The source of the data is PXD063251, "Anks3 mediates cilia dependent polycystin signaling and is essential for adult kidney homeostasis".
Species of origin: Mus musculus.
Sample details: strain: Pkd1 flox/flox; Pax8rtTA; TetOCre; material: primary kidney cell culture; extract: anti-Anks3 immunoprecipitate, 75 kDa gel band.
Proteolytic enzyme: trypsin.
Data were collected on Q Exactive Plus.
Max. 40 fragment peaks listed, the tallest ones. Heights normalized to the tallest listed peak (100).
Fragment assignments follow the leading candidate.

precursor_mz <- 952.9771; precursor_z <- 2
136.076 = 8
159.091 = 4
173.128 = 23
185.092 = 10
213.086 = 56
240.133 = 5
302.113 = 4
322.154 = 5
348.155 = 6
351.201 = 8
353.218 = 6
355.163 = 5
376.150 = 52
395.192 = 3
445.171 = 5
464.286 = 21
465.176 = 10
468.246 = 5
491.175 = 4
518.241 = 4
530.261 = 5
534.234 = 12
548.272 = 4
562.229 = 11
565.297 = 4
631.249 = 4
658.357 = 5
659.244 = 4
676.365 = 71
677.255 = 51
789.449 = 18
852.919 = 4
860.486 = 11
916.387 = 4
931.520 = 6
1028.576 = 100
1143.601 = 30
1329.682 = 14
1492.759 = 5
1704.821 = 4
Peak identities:
ion	m/z
imm. Y	136.076
imm. W	159.091
a(2)	173.128
internal PD-CO	185.092
internal PD	213.086
internal PAA	240.133
internal WD	302.113
y(3)	351.201
internal PAAL	353.218
internal DPAA	355.163
internal PDY	376.150
b(4)-H2O	395.192
y(4)	464.286
internal DYW	465.176
internal PDLGF	530.261
internal PDYW	562.229
internal PAALPD	565.297
y(6)-H2O	658.357
y(6)	676.365
internal PDYWD	677.255
y(7)	789.449
y(15)++	852.919
y(8)	860.486
y(9)	931.520
y(10)	1028.576
y(11)	1143.601
y(12)	1329.682
y(15)	1704.821
Best match: SIPDYWDPAALPDLGFK
P(correct): 0.99
Modified residues: none
Formula: C91H129N19O26
Monoisotopic mass: 1903.9356 Da
Share of listed intensity explained: 90%
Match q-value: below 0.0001
Residues the ladder does not order: S1-I2, P3-Y5, P12-D13, G15-K17